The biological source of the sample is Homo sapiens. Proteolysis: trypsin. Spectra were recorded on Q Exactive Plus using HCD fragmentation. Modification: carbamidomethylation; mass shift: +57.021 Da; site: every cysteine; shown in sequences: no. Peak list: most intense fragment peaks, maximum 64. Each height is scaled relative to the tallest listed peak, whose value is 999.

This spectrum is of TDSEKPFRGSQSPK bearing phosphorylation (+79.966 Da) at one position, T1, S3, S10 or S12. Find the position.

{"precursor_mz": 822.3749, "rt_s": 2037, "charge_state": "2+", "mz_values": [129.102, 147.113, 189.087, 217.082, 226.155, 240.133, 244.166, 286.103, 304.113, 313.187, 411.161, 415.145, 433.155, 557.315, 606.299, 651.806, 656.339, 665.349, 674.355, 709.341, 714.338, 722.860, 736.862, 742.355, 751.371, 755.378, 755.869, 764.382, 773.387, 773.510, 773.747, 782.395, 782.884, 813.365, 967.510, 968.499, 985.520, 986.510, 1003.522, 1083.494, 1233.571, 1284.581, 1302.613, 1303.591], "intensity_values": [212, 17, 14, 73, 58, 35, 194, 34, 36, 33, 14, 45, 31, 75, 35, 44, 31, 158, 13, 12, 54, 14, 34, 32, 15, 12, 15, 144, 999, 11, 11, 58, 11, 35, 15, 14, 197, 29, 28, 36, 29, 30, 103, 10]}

Site assignment: S12 (TDSEKPFRGSQS[Phospho]PK). What is seen for y3+ at 411.161 and b11+ at 1233.571 fits S12 and does not fit S10. Looking at b3+ at 304.113, y10++ at 606.299 and y9+ at 1083.494, the match is with S12, not with S3. Judged by b2+ at 217.082, b3+ at 304.113 and y12++ at 714.338, the fit is to S12 and not to T1.

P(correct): 0.99
Annotation: 129.102 y1-H2O+ | 147.113 y1+ | 189.087 a2+ | 217.082 b2+ | 226.155 y2-H2O+ | 244.166 y2+ | 286.103 b3-H2O+ | 304.113 b3+ | 313.187 y3-H3PO4+ | 411.161 y3+ | 415.145 b4-H2O+ | 433.155 b4+ | 557.315 y10-H3PO4++ | 606.299 y10++ | 651.806 b12-H3PO4++ | 665.349 y12-H3PO4++ | 714.338 y12++ | 722.860 y13-H3PO4++ | 773.387 parent-H3PO4++ | 813.365 parent-H2O++ | 985.520 y9-H3PO4+ | 1083.494 y9+ | 1233.571 b11+ | 1302.613 b12-H3PO4+